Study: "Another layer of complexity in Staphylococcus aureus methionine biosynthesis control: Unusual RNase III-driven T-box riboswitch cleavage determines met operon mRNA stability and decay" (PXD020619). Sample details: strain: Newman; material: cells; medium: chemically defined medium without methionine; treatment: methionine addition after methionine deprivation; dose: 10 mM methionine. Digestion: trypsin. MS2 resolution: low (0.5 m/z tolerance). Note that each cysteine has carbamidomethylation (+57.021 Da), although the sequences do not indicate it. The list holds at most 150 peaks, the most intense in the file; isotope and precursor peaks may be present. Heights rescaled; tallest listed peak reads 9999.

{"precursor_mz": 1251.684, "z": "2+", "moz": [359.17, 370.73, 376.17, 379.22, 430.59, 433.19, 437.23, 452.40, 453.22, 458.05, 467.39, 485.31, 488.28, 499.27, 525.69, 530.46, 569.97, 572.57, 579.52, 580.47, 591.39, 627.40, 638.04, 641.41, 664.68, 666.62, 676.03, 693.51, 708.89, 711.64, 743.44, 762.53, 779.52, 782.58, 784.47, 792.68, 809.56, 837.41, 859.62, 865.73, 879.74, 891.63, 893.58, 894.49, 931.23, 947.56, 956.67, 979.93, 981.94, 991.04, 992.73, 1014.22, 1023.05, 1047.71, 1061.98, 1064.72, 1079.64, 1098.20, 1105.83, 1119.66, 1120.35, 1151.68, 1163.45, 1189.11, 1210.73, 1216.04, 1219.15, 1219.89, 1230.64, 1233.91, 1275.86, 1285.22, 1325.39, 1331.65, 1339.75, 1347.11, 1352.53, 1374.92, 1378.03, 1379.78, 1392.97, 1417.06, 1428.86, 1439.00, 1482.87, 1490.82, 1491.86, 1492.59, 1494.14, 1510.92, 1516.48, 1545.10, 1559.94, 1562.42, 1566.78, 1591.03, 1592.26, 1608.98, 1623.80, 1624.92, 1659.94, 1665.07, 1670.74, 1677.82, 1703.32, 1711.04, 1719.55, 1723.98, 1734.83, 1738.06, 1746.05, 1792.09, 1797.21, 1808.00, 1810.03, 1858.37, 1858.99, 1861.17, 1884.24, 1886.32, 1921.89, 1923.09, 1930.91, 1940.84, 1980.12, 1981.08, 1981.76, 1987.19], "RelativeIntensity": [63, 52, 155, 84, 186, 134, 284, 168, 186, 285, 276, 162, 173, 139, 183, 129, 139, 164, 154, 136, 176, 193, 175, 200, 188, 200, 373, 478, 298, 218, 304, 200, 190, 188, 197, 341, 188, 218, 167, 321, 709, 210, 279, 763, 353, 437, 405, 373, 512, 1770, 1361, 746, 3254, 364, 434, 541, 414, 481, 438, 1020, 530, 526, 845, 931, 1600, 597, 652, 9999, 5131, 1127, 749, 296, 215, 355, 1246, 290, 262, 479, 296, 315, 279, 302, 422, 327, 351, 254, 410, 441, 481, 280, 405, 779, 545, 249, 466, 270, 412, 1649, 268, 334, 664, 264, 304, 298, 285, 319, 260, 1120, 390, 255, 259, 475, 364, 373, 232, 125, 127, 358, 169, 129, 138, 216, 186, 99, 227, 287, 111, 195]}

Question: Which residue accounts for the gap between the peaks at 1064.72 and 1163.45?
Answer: Subtraction gives 98.73, which matches the residue mass of valine (V) (99.07).

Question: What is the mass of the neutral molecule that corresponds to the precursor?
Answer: (m/z − 1.00728) × 2 = 2501.353 Da.

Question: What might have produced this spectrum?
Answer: TVGSLPSHDGLVSM[Oxidation]LLSVLQAPVR[Label:13C(6)15N(4)] 0.99

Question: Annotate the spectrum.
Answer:
mz,ion
693.51,y6
792.68,y7
879.74,y8
894.49,b9
931.23,y17^2+
992.73,y9
1023.05,y19^2+
1064.72,b11
1079.64,y20^2+
1105.83,y10
1163.45,b12
1339.75,y12
1379.78,b14-H2O
1439.00,y13
1510.92,b15
1591.03,y15-H2O
1608.98,y15
1623.80,b16
1624.92,b16 isotope
1711.04,b17
1723.98,y16
1792.09,b18-H2O
1810.03,b18
1861.17,y17
1923.09,b19

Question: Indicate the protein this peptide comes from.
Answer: Large ribosomal subunit protein uL10 (rplJ, A6QEJ1), residues 125 to 148.